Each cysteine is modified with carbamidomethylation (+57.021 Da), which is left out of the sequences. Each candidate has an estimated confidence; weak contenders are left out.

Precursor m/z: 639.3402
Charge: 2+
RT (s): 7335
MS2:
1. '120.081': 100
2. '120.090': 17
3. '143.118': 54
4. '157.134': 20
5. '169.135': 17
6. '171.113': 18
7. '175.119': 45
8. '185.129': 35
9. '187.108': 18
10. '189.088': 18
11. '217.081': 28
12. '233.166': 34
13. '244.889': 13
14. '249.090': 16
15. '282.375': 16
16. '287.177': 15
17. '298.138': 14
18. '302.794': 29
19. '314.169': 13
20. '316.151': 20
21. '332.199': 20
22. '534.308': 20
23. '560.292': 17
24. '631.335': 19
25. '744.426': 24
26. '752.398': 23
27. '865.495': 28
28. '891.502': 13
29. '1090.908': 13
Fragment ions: 120.081 (Imm-F); 143.118 (a2); 171.113 (b2); 175.119 (y1); 298.138 (VSE-H2O internal); 316.151 (VSE internal); 631.335 (y5); 744.426 (y6); 891.502 (y7)
Candidate: AVSEFIEVLDR
Confidence: almost certain, 99%
Modifications: none
Theoretical neutral mass: 1276.6663 Da
Precursor mass error: -0.4 ppm
Explained intensity: 43%
Bond coverage: 5 of 10
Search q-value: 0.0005
Species: Proteus mirabilis
Observed mass: 1276.666 Da
Stretches of unproven order: A1-V2, S3-E4, E7-D10

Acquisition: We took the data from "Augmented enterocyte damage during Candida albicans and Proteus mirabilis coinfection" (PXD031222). The study covers Candida albicans and Proteus mirabilis HI4320. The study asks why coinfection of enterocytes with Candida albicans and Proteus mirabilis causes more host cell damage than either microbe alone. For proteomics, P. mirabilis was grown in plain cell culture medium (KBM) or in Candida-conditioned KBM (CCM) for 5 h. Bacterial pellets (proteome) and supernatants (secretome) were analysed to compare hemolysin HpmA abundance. Sample details: strain: HI4320; medium: KBM cell culture medium; treatment: none (unconditioned medium); time: 5 h. The proteins had been digested by trypsin. Instrument for these spectra: Q Exactive HF.